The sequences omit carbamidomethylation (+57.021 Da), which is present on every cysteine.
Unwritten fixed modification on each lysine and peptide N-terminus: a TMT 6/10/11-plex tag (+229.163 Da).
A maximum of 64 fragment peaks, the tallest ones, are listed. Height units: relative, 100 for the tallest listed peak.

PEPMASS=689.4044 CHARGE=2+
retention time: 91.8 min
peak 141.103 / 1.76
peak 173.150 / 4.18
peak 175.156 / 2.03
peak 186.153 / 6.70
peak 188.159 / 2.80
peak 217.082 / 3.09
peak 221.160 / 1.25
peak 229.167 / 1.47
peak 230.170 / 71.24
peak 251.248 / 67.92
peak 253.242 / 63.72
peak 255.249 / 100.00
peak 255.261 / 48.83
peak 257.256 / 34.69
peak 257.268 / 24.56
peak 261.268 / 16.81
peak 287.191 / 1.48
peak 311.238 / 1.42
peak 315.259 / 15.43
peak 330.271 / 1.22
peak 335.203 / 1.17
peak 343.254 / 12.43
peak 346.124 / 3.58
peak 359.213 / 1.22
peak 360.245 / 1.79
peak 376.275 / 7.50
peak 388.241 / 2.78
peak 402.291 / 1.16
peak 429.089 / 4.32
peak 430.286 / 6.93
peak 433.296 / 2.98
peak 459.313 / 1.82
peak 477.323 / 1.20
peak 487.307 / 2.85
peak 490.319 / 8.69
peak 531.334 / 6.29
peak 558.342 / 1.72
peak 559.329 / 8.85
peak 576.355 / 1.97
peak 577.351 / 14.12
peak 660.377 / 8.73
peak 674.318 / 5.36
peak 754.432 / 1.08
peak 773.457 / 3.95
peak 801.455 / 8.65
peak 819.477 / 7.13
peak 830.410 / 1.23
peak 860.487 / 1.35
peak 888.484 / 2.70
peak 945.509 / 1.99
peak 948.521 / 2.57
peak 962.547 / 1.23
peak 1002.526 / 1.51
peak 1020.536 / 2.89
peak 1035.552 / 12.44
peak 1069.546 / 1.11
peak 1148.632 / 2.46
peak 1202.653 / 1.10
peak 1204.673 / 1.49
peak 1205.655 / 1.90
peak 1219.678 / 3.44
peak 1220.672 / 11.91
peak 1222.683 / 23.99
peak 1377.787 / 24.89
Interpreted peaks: 376.275 y1, 433.296 y2, 490.319 y3, 577.351 y4, 819.477 y6, 948.521 y7, 1035.552 y8, 343.254 b1, 430.286 b2, 559.329 b3, 801.455 b5, 888.484 b6, 945.509 b7, 1002.526 b8, 315.259 a1, 402.291 a2, 531.334 a3, 773.457 a5, 860.487 a6, 230.170 tag ion
Shortlist:
* ISEELSGGK: 65%
* LSEELSGGK: 30%
Leucine and isoleucine cannot be told apart here.
Measured neutral mass: 1376.794 Da

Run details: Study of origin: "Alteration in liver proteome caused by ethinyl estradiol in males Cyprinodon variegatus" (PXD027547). Derived from Cyprinodon variegatus. The sample: run type: fraction series; material: liver; sex: male; TMT mix: 5 ethinyl estradiol 100 ng/L pools and 5 solvent control (DMSO) pools; time: 7 days exposure. Cleavage enzyme: trypsin. Note that the instrument was LTQ Orbitrap Elite.